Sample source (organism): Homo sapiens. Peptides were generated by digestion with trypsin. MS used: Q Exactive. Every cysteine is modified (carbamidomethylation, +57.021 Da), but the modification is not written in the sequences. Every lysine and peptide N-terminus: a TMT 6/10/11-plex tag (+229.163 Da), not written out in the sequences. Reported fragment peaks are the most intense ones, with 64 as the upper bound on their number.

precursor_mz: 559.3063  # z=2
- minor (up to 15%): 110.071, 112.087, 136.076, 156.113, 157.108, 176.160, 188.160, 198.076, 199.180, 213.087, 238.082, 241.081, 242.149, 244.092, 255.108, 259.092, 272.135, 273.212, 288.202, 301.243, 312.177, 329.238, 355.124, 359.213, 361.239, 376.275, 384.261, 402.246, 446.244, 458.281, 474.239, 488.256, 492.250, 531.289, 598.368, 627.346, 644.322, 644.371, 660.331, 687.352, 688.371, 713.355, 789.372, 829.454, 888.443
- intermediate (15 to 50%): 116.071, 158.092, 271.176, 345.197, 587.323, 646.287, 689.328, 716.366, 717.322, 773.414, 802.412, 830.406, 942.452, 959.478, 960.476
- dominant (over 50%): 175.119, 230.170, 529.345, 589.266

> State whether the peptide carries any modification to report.
Yes (deamidation on N3).

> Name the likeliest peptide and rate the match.
DEN(deam)GALIR (prob. 0.99)

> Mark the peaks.
175.119,y1+
529.345,y5+
230.170,intact tag
589.266,b3+
717.322,b5+
689.328,a5+
158.092,y1-NH3+
646.287,b4+
830.406,b6+
345.197,b1+
773.414,y7+
271.176,y2-NH3+
802.412,a6+
474.239,b2+
242.149,int. GAL
112.087,immonium R-NH3
446.244,a2+
644.371,y6+
384.261,y3-NH3+
288.202,y2+
157.108,y1-H2O+
244.092,int. N(deam)GA
627.346,y6-NH3+

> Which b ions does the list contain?
b1, b2, b3, b4, b5 and b6.

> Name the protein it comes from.
Protein phosphatase 1 regulatory subunit 12A (PPP1R12A, O14974), residues 1016 to 1023 (shared; other genes: 1).

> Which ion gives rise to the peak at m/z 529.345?
m/z 529.345 represents y5+, namely the last 5 residues (GALIR), charge 1+.

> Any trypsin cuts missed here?
No site was missed.